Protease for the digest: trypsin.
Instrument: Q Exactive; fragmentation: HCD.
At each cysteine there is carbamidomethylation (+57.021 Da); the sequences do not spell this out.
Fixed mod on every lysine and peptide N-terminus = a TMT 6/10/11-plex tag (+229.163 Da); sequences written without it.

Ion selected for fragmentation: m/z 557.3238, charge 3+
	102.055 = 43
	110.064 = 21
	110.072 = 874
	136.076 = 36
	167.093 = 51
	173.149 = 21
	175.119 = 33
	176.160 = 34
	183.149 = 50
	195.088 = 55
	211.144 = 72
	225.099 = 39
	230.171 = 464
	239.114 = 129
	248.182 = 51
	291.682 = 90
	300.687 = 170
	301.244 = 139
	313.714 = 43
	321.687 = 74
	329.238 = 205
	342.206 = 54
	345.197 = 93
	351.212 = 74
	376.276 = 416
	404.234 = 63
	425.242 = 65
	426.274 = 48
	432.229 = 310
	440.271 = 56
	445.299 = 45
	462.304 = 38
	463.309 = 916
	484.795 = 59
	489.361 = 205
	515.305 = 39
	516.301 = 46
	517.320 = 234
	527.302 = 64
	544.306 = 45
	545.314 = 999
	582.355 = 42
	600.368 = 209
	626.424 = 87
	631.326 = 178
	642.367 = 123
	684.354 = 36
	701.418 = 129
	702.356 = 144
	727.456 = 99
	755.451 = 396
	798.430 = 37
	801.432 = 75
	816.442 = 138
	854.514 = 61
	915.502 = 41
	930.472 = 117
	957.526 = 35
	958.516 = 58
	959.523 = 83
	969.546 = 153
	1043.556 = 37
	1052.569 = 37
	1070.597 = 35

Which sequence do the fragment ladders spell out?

The neutral mass calculated from the precursor m/z 557.3238 and charge 3+ is 1668.950 Da.

y ions, from the C-terminus, starting at water plus a proton (19.018):
y1 376.276: +357.258 = K(+229.16)
y2 463.309: +87.033 = S
y3 600.368: +137.059 = H
y4 701.418: +101.050 = T
y5 816.442: +115.024 = D
y6 915.502: +99.060 = V
From the last y ion to the intact peptide (MH+): 754.45 = a gap, not read here

Reading from the N-terminal end, the b series starts at a proton (1.007):
b1 345.197: +344.190 = D with the terminal +229.16
b2 432.229: +87.032 = S
b3 545.314: +113.085 = L/I
b4 642.367: +97.053 = P
b5 755.451: +113.084 = L/I
b6 854.514: +99.063 = V
b7 969.546: +115.032 = D
b8 1070.597: +101.051 = T
MH+ minus water minus the last b ion: 581.35 = a gap, not read here

Result: DSLPLVDTHSK, 1668.945 Da (calculated). The masses do not tell L from I, so that choice is not read from the ladders.

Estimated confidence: high
Fragment assignments:
  110.072 immonium H
  183.149 internal LP-CO
  211.144 internal LP
  225.099 internal HS
  230.171 intact tag
  239.114 internal TH
  291.682 y3-H2O++
  300.687 y3++
  342.206 y4-H2O++
  345.197 b1
  351.212 y4++
  376.276 y1
  404.234 a2
  425.242 internal PLVD
  432.229 b2
  445.299 y2-H2O
  463.309 y2
  517.320 a3
  527.302 b3-H2O
  545.314 b3
  582.355 y3-H2O
  600.368 y3
  642.367 b4
  701.418 y4
  727.456 a5
  755.451 b5
  798.430 y5-H2O
  816.442 y5
  854.514 b6
  915.502 y6
  969.546 b7
  1070.597 b8